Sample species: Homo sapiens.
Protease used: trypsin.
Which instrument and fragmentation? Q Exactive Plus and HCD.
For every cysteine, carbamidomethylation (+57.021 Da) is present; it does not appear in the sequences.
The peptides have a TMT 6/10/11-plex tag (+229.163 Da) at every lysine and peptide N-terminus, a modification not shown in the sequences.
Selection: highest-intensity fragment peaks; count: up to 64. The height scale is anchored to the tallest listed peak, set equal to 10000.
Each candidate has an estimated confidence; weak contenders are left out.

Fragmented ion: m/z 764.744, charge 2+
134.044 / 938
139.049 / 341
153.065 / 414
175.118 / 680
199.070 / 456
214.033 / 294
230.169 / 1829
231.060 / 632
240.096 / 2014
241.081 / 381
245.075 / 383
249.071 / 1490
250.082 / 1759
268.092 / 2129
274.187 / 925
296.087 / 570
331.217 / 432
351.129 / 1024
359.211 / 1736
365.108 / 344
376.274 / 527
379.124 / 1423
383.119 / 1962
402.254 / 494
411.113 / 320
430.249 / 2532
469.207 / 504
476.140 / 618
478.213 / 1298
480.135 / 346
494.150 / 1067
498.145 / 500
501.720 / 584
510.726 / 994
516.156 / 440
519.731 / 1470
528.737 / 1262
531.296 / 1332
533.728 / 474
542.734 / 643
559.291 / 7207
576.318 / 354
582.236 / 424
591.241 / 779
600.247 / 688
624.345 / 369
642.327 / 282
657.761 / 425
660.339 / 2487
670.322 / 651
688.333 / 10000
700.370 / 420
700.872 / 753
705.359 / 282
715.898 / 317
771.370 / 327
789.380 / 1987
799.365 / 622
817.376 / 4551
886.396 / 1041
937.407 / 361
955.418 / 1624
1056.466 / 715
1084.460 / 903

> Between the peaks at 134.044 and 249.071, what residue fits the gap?
The gap is 115.027, which matches aspartate (D), residue mass 115.027.

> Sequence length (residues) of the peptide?
Number of residues: 10.

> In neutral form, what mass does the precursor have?
Mass (neutral) 1527.473 Da, computed as (m/z − 1.00728) × 2.

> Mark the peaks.
688.33 = b4, 559.29 = b3, 817.38 = b5, 430.25 = b2, 660.34 = a4, 789.38 = a5, 230.17 = tag ion, 359.21 = b1, 249.07 = y2, 531.30 = a3, 886.40 = b6-98, 134.04 = y1, 670.32 = b4-18, 231.06 = y2-18, 799.37 = b5-18, 402.25 = a2, 331.22 = a1, 245.08 = internal-ED

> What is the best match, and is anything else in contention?
EAEEES[Phospho]S[Phospho]EDD (confidence 0.99)

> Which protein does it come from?
Translation initiation factor eIF2B subunit epsilon (EIF2B5, Q13144), residues 712 to 721.

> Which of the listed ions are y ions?
y1 and y2.